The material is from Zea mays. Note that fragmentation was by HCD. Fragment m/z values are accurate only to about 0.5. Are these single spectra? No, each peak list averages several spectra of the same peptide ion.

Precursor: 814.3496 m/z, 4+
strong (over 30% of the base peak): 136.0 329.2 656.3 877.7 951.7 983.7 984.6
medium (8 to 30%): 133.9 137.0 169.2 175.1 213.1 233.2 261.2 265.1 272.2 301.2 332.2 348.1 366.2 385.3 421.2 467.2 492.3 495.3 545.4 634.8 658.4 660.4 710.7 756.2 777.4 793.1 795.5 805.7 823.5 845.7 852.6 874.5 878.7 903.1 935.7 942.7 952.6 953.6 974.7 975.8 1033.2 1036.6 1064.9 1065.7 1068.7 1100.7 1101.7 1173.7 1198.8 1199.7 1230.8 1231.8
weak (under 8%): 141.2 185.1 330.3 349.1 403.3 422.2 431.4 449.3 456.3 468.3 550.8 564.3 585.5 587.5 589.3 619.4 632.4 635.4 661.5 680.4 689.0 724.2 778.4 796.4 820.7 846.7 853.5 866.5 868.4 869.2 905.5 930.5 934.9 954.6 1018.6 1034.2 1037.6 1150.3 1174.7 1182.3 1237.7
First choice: DSYTPAC[Carbamidomethyl]PYAYPDGGESWHM[Oxidation]TGHLC[Carbamidomethyl]IPR
Confidence: 99%
Not ruled out: nothing close
Elemental formula: C142H200N38O45S3
Calculated mass: 3253.3692 Da
Cleavages seen: 17 of 27
Residues the ladder does not order: D1-Y3, C7-P8, Y9-A10, G14-E16, S17-W18, M20-T21, G22-H23, P27-R28
Annotation:
Imm-Y 136.0
y1 or a2 175.1
b2-H2O 185.1
y2 272.2
b3 366.2
y3 385.3
b4-H2O 449.3
b4 467.2
b4 iso1 468.3
y4 545.4
y9++ 550.8
b5 564.3
y10++ 619.4
b6 635.4
y17+++ 656.3
y5 658.4
y18+++ 710.7
y12++ 756.2
y6-H2O or b7-H2O 777.4
y6 or b7 795.5
y7 852.6
y7 iso1 853.5
b8-H2O or y22+++ 874.5
y15++ 877.7
y16++ 934.9
y17++ 983.7
y18++ 1064.9
y9 or y19++ 1100.7
y20++ 1182.3
y21++ or b22++ 1230.8
y10 1237.7